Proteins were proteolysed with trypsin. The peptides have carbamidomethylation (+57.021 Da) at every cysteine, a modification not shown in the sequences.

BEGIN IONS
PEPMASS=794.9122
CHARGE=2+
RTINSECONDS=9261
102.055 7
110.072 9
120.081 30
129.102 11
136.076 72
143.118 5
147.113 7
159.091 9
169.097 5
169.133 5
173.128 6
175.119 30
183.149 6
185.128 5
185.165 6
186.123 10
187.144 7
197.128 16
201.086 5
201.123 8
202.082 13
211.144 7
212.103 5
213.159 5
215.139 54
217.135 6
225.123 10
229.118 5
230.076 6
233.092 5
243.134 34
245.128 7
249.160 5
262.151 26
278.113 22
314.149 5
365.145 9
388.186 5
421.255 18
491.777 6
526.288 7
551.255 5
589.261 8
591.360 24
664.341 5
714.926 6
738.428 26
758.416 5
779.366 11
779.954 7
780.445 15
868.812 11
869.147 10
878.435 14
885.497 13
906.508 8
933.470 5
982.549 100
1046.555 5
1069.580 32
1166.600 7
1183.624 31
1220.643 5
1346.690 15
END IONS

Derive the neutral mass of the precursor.
1587.810 Da, i.e. (m/z − 1.00728) × 2.

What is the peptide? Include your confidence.
ELYNSPFFGLFVR
Certainty: 99%

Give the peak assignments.
102.055 = a1, 120.081 = imm(F), 136.076 = imm(Y), 175.119 = y1, 202.082 = int(NS), 215.139 = a2, 217.135 = int(PF-CO), 225.123 = b2-H2O, 243.134 = b2, 245.128 = int(PF), 278.113 = int(YN), 365.145 = int(YNS), 388.186 = b3-H2O, 421.255 = y3, 491.777 = y8++, 526.288 = y9-H2O++, 589.261 = b5-H2O, 591.360 = y5, 738.428 = y6, 885.497 = y7, 982.549 = y8, 1069.580 = y9, 1166.600 = y10-NH3, 1183.624 = y10, 1346.690 = y11

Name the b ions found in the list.
b2.

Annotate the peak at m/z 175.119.
The signal at m/z 175.119 is annotated y1: the last residue (R), charge 1+.

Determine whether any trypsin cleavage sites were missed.
No missed cleavages.

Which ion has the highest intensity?
m/z: 982.549 | Ion: y8 | Description: the last 8 residues (PFFGLFVR), charge 1+